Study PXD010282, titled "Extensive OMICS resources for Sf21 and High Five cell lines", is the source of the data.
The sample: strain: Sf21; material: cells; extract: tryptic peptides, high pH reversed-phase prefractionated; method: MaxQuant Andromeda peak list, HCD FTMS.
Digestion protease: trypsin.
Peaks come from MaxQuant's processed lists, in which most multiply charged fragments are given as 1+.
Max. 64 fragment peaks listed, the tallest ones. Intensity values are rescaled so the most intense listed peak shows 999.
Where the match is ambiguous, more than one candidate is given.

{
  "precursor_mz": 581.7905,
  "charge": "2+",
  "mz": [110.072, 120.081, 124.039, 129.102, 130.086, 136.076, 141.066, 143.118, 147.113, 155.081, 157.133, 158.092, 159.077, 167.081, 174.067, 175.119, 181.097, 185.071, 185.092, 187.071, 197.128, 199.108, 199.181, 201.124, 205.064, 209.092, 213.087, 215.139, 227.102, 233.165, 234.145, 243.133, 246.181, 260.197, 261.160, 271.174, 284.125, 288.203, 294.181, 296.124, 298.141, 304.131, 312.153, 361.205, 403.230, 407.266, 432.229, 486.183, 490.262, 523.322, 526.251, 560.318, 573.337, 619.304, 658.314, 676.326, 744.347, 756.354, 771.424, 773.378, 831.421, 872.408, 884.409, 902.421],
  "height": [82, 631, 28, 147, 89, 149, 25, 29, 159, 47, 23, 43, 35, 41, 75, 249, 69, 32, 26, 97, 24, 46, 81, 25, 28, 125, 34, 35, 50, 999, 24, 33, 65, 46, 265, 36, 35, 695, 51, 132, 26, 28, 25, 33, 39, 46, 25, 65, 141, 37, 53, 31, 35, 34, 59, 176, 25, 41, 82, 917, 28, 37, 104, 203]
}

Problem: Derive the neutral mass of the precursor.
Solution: A neutral mass of 1161.566 Da follows from (m/z − 1.00728) × 2.

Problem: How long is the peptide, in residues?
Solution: The peptide is 10 residues long.

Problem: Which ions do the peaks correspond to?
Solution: 175.119 = y1, 288.203 = y2, 403.230 = y3, 490.262 = y4, 619.304 = y5, 676.326 = y6, 773.378 = y7, 902.421 = y8, 261.160 = b2, 158.092 = y1-17, 271.174 = y2-17, 658.314 = y6-18, 756.354 = y7-17, 884.409 = y8-18, 233.165 = a2, 155.081 = internal PG, 159.077 = internal GE-28, 187.071 = internal GE, 199.108 = internal EP-28, 209.092 = internal EP-18, 215.139 = internal IE-28, 227.102 = internal EP, 243.133 = internal IE, 284.125 = internal EPG, 486.183 = internal PGESD, 120.081 = imm. F

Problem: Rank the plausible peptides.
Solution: FIEPGESDLR, very strong, 99%

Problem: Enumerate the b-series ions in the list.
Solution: b2.

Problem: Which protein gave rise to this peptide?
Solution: SFRICE_007222 (SFRICE_007222, A0A2H1VL51, Spodoptera frugiperda), residues 119 to 128 (shared; other genes: 1).

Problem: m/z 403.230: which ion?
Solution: m/z 403.230 represents y3, namely the last 3 residues (DLR), charge 1+.

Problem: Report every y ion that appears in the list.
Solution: y1, y2, y3, y4, y5, y6, y7 and y8.